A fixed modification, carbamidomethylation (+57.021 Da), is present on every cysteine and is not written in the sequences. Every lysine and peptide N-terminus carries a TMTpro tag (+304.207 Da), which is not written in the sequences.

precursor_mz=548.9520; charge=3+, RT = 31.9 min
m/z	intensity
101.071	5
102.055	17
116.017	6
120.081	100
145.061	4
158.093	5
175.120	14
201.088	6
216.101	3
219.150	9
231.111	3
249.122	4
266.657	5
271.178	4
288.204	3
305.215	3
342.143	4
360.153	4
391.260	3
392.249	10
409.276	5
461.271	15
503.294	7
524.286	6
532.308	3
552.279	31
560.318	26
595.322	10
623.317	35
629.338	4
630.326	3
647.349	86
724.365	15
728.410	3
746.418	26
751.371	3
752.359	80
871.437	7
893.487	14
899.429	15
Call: SCAEFVSGSQLR (0.99)
PTMs: only the fixed ones; Elemental formula: C63[13C]7H114N18[15N]2O23S; Matched intensity: 90%; Measured neutral mass: 1643.834 Da
Matched peaks: [(101.07, "imm. Q"), (102.06, "imm. E"), (120.08, "imm. F"), (145.06, "int(SG)"), (158.09, "y1-NH3"), (175.12, "y1"), (201.09, "int(AE)"), (216.10, "int(SQ)"), (271.18, "y2-NH3"), (288.20, "y2"), (305.22, "intact tag"), (360.15, "int(SGSQ)"), (392.25, "b1"), (503.29, "y4"), (524.29, "a2"), (552.28, "b2"), (560.32, "y5"), (595.32, "a3"), (623.32, "b3"), (629.34, "y6-H2O"), (630.33, "y6-NH3"), (647.35, "y6"), (724.37, "a4"), (728.41, "y7-H2O"), (746.42, "y7"), (752.36, "b4"), (871.44, "a5"), (893.49, "y8"), (899.43, "b5")]

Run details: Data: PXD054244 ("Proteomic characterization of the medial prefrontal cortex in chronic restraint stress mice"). The sample was sourced from Mus musculus. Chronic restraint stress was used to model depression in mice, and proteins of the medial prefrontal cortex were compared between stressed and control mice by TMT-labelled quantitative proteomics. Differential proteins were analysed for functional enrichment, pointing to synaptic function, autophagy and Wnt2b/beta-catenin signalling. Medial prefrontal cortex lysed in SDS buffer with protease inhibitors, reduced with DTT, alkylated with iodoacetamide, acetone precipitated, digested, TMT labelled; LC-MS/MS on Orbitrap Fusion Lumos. The sample: material: medial prefrontal cortex. Proteins were cut into peptides with trypsin. For these measurements the instrument was Orbitrap Fusion Lumos.